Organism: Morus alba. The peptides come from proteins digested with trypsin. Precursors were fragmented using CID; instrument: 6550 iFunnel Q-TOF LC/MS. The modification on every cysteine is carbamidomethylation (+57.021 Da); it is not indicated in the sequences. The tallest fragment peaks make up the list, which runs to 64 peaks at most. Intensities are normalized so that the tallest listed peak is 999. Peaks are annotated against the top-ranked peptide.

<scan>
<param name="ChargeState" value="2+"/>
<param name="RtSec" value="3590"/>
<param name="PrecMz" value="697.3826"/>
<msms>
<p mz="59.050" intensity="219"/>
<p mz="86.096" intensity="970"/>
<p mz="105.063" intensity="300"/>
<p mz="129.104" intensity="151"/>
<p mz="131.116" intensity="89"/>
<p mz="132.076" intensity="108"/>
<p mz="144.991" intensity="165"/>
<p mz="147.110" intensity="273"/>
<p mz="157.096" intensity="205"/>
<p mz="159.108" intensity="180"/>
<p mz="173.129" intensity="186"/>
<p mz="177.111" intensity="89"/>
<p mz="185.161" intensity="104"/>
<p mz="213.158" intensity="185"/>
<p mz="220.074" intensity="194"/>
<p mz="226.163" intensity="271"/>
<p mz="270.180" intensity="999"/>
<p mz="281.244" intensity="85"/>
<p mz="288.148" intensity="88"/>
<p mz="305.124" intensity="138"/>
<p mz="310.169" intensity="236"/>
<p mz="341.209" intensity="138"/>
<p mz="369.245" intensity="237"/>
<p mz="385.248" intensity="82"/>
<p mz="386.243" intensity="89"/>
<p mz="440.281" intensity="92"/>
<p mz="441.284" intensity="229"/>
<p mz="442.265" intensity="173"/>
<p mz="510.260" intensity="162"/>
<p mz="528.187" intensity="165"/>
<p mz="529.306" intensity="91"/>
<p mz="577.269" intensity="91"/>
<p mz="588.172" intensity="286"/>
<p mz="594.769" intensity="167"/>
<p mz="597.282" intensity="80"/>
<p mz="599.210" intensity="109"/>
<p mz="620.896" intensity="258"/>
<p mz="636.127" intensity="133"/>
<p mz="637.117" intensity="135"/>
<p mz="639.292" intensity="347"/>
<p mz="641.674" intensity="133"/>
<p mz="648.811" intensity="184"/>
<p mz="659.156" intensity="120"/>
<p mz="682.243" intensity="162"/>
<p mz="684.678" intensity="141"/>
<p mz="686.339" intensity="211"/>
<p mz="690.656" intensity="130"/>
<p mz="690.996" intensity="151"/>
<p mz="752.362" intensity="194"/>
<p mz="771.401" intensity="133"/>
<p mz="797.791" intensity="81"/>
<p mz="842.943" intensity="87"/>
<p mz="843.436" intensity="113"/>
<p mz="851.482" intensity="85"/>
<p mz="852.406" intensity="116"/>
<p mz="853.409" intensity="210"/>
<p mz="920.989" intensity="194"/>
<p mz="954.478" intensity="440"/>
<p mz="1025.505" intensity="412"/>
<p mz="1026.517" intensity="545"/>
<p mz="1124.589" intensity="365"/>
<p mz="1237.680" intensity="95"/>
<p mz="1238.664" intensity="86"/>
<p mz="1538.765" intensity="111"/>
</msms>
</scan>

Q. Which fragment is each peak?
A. 147.110 (y1); 310.169 (y2); 510.260 (y4); 639.292 (y5); 752.362 (y6); 853.409 (y7); 954.478 (y8); 1025.505 (y9); 1124.589 (y10); 1237.680 (y11); 157.096 (b2); 270.180 (b3); 369.245 (b4); 440.281 (b5); 129.104 (a2); 86.096 (imm L/I)

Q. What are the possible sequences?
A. {"GVIVATTLEEAYK": 0.99}